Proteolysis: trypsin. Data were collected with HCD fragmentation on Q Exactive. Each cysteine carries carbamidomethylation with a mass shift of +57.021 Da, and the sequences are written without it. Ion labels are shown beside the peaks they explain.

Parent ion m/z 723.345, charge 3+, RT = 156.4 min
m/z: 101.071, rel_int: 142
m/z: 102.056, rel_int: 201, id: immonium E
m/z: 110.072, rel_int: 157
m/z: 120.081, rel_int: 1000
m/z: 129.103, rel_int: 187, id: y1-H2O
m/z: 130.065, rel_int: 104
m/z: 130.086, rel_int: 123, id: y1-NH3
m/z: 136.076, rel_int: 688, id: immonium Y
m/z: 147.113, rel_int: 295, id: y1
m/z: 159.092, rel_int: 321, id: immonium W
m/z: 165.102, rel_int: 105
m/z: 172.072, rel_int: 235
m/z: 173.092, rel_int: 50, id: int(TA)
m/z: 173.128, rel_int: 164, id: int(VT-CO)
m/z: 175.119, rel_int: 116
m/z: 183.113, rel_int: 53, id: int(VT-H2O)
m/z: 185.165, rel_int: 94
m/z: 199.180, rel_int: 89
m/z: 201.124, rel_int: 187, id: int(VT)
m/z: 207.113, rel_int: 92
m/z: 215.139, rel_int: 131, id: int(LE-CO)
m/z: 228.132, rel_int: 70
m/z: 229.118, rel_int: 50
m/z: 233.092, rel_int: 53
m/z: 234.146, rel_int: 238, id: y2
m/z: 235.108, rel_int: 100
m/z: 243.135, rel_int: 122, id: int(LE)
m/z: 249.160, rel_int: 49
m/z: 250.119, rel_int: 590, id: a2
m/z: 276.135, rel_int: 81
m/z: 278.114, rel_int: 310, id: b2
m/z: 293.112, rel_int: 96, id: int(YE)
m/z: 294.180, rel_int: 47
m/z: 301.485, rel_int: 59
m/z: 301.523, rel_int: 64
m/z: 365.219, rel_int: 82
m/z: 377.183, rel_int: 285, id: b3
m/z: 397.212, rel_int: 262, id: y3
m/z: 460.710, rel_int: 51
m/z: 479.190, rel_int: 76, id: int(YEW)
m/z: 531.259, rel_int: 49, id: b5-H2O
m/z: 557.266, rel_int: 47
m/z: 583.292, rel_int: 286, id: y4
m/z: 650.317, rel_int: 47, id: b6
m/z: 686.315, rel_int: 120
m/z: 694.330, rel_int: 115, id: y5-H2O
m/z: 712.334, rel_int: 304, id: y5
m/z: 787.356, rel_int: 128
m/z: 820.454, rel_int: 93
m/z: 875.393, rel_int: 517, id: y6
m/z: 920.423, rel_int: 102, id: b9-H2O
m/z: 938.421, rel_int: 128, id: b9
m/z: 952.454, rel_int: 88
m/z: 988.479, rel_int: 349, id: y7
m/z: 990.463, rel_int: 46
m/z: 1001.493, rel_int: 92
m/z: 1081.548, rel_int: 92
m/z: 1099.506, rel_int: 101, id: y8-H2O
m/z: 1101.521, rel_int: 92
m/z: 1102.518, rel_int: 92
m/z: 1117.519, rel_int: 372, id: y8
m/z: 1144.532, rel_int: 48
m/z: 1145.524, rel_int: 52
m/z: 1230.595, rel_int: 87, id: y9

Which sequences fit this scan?
NYVTATSNSLEIYEWYSK
Posterior probability: 0.99
Other possibilities: none close

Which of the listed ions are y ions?
y1, y2, y3, y4, y5, y6, y7, y8 and y9.

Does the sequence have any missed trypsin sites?
No missed cleavages.